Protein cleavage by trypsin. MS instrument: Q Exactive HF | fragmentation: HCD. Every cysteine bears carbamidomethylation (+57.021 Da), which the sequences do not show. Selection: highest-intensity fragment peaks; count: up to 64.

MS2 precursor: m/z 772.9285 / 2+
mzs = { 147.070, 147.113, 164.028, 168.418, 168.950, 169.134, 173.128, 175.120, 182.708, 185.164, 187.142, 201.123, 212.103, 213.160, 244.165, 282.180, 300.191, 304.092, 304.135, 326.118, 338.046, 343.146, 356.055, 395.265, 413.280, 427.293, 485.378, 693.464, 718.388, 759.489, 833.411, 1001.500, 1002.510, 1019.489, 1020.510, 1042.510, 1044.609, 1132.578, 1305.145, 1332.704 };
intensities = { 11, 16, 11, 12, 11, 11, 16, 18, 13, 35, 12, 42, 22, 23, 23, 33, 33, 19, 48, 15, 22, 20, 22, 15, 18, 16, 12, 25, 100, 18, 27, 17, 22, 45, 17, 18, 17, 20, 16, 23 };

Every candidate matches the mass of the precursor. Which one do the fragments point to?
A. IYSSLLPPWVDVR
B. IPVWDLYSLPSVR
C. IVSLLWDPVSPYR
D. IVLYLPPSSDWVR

Final answer: C, IVSLLWDPVSPYR. How many b and y ions match? 1 for A, 1 for B, 9 for C and 3 for D.

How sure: firm
Peak annotations: 175.120: y1 | 718.388: y6 | 833.411: y7 | 1019.489: y8 | 1132.578: y9 | 1332.704: y11 | 213.160: b2 | 300.191: b3 | 413.280: b4 | 1001.500: y8-H2O | 282.180: b3-H2O | 395.265: b4-H2O | 185.164: a2 | 173.128: SL-CO internal | 201.123: SL internal | 1002.510: y8-H2O isotope